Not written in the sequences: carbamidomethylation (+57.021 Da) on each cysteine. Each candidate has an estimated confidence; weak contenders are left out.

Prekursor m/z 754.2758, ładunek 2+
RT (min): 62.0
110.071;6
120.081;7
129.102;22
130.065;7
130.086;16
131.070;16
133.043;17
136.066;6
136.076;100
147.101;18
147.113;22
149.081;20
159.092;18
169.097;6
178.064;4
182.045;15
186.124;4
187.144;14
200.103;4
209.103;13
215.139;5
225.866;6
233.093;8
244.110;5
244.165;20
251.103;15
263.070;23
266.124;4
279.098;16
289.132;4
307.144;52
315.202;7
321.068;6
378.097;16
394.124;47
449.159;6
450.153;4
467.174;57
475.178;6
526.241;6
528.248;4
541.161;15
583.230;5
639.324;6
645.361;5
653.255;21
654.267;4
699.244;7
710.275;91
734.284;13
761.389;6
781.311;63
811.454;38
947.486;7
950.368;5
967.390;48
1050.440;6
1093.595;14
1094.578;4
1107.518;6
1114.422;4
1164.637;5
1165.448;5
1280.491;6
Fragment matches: 147.113 [y1], 307.144 [y2], 467.174 [y3], 653.255 [y4], 710.275 [y5], 781.311 [y6], 967.390 [y7], 1114.422 [y8], 279.098 [b2], 394.124 [b3], 541.161 [b4], 129.102 [y1-H2O], 130.086 [y1-NH3], 289.132 [y2-H2O], 950.368 [y7-NH3], 1165.448 [y9-CH4SO], 251.103 [a2], 244.110 [internal GW], 263.070 [internal DM(+15.99)], 321.068 [internal CC], 378.097 [internal DDM(+15.99)], 475.178 [internal AGWC], 133.043 [imm. C(cam)], 136.076 [imm. Y], 159.092 [imm. W]
Peptide candidates: {"YDDM(+15.99)WAGWCCK": 0.99}
Explained intensity: 67%
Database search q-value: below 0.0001
Neutral mass: 1506.537 Da
Another precursor seems to contribute: AHGPYINGQNVCSVDMSLAPK, 3+, precursor 753.36. Ions: 209.103 [b2], 244.165 [y2], 266.124 [b3], 315.202 [y3], 526.241 [b5], 639.324 [b6], 761.389 [y7], 947.486 [y9], 1107.518 [y10]

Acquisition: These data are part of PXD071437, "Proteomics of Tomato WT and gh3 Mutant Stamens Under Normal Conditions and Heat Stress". The sample was prepared from Solanum lycopersicum. The sample: strain: Micro-Tom; material: stamens from 10 mm floral buds. Protease for the digest: trypsin. Source instrument: Q Exactive.